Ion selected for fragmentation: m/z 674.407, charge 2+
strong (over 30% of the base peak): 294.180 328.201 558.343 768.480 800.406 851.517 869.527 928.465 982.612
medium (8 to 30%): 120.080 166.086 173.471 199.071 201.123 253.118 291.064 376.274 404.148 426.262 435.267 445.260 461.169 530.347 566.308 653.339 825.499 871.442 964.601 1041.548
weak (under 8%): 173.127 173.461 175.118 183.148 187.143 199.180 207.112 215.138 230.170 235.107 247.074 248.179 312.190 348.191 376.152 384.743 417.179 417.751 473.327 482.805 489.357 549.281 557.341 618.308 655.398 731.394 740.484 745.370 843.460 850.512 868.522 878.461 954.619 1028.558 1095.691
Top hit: [TMT6plex]-TNLPITLLSF
Certainty: confident, 99%
Modifications: a TMT 6/10/11-plex tag on the N-terminus
Chemical formula: C61[13C]4H107N12[15N]O17
Monoisotopic mass: 1346.8012 Da
Matched intensity: 54%
Bond coverage: 8 of 9
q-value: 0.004
Organism: Chaetomium thermophilum
Measured neutral mass: 1346.799 Da
Peptide ends: one end was not made by the enzyme
Fragment ions: 166.086 [y(1)] | 253.118 [y(2)] | 445.260 [b(2)] | 558.343 [b(3)] | 655.398 [b(4)] | 768.480 [b(5)] | 869.527 [b(6)] | 982.612 [b(7)] | 1095.691 [b(8)] | 235.107 [y(2)-H2O] | 348.191 [y(3)-H2O] | 851.517 [b(6)-H2O] | 964.601 [b(7)-H2O] | 530.347 [a(3)] | 740.484 [a(5)] | 954.619 [a(7)] | 173.127 [int. LS-CO] | 187.143 [int. IT-CO] | 201.123 [int. LS] | 215.138 [int. IT] | 294.180 [int. PIT-H2O] | 312.190 [int. PIT] | 120.080 [immonium F] | 230.170 [whole tag]

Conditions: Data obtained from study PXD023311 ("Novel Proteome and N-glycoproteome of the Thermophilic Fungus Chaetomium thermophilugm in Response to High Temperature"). The sample comes from Thermochaetoides thermophila. Conditions of this sample: strain: CGMCC 3.17990; material: mycelium; medium: CCM medium; time: 3 days growth; temperature: 30, 50 and 55 °C mixed in one TMT set; fraction: 10. The peptides result from digestion with trypsin. Precursors were fragmented using HCD; instrument: Q Exactive Plus.